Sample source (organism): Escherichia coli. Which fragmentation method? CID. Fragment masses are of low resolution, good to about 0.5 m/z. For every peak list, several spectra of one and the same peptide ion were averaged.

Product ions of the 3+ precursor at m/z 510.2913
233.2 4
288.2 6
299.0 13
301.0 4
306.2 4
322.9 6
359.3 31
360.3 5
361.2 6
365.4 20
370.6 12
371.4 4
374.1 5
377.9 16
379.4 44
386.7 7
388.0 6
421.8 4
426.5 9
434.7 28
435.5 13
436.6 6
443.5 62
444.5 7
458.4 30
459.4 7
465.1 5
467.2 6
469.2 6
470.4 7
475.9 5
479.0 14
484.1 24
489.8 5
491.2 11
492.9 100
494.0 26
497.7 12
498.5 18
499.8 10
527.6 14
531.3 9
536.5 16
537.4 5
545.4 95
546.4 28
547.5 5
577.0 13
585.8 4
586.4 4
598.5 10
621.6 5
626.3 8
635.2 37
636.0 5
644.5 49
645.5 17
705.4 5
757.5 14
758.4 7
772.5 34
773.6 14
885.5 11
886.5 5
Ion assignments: {"a2": 233.2, "y2": 288.2, "y6++": 322.9, "y3": 359.3, "y3 isotope": 360.3, "y7-H2O++": 377.9, "b6++": 379.4, "b7++": 443.5, "y4": 458.4, "y4 isotope": 459.4, "b8++": 492.9, "y9++": 499.8, "b4": 531.3, "b9++": 536.5, "y5": 545.4, "y5 isotope": 546.4, "b10-H2O++": 577.0, "b11++": 621.6, "y11++": 635.2, "y6": 644.5, "y6 isotope": 645.5, "b6": 757.5, "b6 isotope": 758.4, "y7": 772.5, "y7 isotope": 773.6, "b7": 885.5, "b7 isotope": 886.5}
Peptide call: FLRNPEQVSVALR - 99%
Modified residues: none; Elemental formula: C68H113N21O19; Theoretical neutral mass: 1527.8522 Da; Cleavages seen: 8 of 12; Protein's organism: Escherichia coli